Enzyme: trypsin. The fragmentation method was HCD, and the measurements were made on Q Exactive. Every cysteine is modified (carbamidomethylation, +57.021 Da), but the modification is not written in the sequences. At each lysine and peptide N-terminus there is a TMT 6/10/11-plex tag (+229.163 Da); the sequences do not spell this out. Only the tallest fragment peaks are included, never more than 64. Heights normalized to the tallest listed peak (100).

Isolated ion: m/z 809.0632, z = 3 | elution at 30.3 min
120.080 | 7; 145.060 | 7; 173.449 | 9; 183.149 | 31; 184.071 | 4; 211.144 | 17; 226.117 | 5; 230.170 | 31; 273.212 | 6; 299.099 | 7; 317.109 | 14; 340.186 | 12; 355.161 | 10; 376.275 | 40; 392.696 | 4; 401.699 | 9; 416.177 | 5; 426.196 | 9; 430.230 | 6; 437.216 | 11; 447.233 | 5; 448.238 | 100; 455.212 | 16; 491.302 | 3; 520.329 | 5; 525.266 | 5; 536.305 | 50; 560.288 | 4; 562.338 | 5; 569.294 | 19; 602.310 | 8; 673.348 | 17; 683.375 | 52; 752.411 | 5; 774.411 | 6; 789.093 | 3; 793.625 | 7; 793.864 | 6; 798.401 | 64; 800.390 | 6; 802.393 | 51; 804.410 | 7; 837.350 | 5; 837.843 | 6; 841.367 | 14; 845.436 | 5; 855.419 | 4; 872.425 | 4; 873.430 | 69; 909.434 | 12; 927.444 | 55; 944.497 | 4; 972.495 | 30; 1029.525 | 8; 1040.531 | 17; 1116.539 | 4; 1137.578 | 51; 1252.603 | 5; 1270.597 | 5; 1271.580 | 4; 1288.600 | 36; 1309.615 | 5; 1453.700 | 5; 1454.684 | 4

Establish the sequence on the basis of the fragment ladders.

The uncharged mass of the precursor at m/z 809.0632 (3+) is 2424.168 Da.

The y series is read from the C-terminus and starts from water plus a proton (19.018):
y1 376.275: +357.257 = K(+229.16)
y2 536.305: +160.030 = C(+57.02)
y3 683.375: +147.070 = F
y4 798.401: +115.026 = D
y5 927.444: +129.043 = E
y6 1040.531: +113.087 = L/I
y7 1137.578: +97.047 = P
y8 1252.603: +115.025 = D
y9 1309.615: +57.012 = G
From the last y ion to the intact peptide (MH+): 1115.56 = an open gap

b ladder from the N-terminus, baseline proton = 1.007:
b? 448.238: +447.231 = a mass that would fit A + M(+15.99), or M + S, after taking off the terminal +229.16
b? 602.310: +154.072 = a mass that would fit G + P
b? 673.348: +71.038 = A
b? 802.393: +129.045 = E
b? 873.430: +71.037 = A
b? 972.495: +99.065 = V
b? 1029.525: +57.030 = G
b? 1116.539: +87.014 = S
b? 1288.600: +172.061 = a mass that would fit D + G

That gives [447.231][154.072]AEAVGSGDPLEDFCK; these steps do not settle the rest. Mass does not tell L from I, so L stands for either.

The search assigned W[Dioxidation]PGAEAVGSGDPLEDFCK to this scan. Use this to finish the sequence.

- [TMT6plex]-W[Dioxidation]: calculated 447.232, observed 447.231
- PG: calculated 154.074, observed 154.072
Total: 2424.167 Da calculated, 2424.168 Da from the precursor.

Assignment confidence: 0.90
Fragment ions: immonium F 120.080 | int. GS 145.060 | int. PL-CO 183.149 | int. PL 211.144 | int. PGA 226.117 | tag ion 230.170 | int. GSGD 317.109 | int. PLE 340.186 | int. PGAE 355.161 | y1 376.275 | int. PGAEA 426.196 | b1 448.238 | int. DPLE 455.212 | int. PGAEAV 525.266 | y2 536.305 | y7-H2O^2+ 560.288 | y7^2+ 569.294 | b3 602.310 | b4 673.348 | y3 683.375 | y4 798.401 | b5 802.393 | a6 845.436 | b6-H2O 855.419 | b6 873.430 | y5-H2O 909.434 | y5 927.444 | a7 944.497 | b7 972.495 | b8 1029.525 | y6 1040.531 | b9 1116.539 | y7 1137.578 | y8 1252.603 | b11-H2O 1270.597 | b11 1288.600 | y9 1309.615